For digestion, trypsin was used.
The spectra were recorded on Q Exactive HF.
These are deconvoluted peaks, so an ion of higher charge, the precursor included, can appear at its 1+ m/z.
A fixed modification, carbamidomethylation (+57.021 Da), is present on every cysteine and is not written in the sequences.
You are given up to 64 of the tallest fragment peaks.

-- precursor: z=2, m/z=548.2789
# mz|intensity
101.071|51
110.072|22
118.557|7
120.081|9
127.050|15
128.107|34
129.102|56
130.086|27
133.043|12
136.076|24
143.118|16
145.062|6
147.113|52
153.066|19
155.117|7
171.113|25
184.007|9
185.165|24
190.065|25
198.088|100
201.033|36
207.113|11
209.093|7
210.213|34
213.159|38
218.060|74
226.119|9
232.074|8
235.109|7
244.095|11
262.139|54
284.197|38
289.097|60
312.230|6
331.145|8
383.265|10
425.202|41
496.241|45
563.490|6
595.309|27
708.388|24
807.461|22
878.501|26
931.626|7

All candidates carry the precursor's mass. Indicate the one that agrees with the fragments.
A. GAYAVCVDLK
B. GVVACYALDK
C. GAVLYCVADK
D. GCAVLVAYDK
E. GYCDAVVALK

Answer: D
Matched ions (b and y): 1 for A, 2 for B, 2 for C, 10 for D and 1 for E.

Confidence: 99%
Explained peaks: 129.102 = y1-H2O, 130.086 = y1-NH3, 133.043 = imm(C(cam)), 136.076 = imm(Y), 143.118 = internal-AV-CO, 147.113 = y1, 171.113 = internal-AV, 185.165 = internal-VL-CO, 190.065 = a2, 207.113 = internal-AY-CO, 213.159 = internal-VL, 218.060 = b2, 232.074 = internal-CA, 235.109 = internal-AY, 262.139 = y2, 284.197 = internal-AVL, 289.097 = b3, 312.230 = internal-VLV, 331.145 = internal-CAV, 383.265 = internal-AVLV, 425.202 = y3, 496.241 = y4, 595.309 = y5, 708.388 = y6, 807.461 = y7, 878.501 = y8